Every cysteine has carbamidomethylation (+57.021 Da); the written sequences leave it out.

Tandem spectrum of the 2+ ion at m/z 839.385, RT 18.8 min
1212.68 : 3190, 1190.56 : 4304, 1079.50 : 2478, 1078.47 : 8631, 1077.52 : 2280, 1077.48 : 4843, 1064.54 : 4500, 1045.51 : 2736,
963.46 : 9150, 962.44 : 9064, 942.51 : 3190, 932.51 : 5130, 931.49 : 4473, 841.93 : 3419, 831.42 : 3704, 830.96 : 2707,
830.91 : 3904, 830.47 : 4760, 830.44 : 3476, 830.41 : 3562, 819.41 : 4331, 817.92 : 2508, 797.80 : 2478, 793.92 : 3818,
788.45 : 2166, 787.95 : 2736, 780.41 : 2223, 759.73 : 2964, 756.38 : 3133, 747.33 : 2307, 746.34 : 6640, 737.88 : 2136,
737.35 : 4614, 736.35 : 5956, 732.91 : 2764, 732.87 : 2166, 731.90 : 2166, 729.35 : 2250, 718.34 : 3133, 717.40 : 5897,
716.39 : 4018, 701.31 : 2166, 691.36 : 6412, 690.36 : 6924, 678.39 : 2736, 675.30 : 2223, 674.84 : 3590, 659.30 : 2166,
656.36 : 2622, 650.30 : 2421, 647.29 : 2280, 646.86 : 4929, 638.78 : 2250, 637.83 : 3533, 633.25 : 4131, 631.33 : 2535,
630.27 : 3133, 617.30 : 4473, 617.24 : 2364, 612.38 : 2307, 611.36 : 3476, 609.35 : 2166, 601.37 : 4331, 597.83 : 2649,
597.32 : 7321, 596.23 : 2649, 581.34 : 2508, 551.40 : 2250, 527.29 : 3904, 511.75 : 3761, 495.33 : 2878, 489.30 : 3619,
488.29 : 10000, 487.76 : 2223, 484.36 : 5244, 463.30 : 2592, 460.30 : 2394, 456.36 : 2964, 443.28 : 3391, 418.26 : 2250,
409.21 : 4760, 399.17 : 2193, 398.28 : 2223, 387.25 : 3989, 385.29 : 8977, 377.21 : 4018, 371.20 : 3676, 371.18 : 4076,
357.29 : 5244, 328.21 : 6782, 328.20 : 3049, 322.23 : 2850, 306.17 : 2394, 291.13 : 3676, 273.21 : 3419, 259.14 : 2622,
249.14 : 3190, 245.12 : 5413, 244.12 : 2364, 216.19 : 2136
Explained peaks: 488.29 b(5), 962.44 y(8), 328.21 b(3)-H2O, 736.35 y(6), 1077.48 y(9), 830.47 p-H2O²⁺, 601.37 b(6), 1190.56 y(10), 377.21 y(3), 716.39 b(7), 489.30 b(5) M+1, 942.51 b(9), 460.30 a(5), 244.12 y(2)-H2O
Candidate sequences:
  ITMAAIDPEPFDDDK (confident, 99%)
Formula: C73H112N16O27S | Monoisotopic mass: 1676.7604 Da | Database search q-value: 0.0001 | Protein: FK506-binding protein 4 (FPR4, Q06205) | Protein positions: 33-47 | Protein's organism: Saccharomyces cerevisiae | Order not fixed by the main ion series: I1-A5, P8-E9, P10-D12, D13-K15

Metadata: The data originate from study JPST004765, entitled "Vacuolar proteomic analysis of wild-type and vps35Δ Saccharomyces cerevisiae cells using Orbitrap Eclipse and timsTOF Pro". Derived from Saccharomyces cerevisiae. Recorded for this sample: strain: BY4741; material: isolated vacuoles; genotype: vps35 deletion; time: stationary phase. Proteolysis: trypsin. Low-resolution MS/MS; allow 0.5 m/z on fragment masses.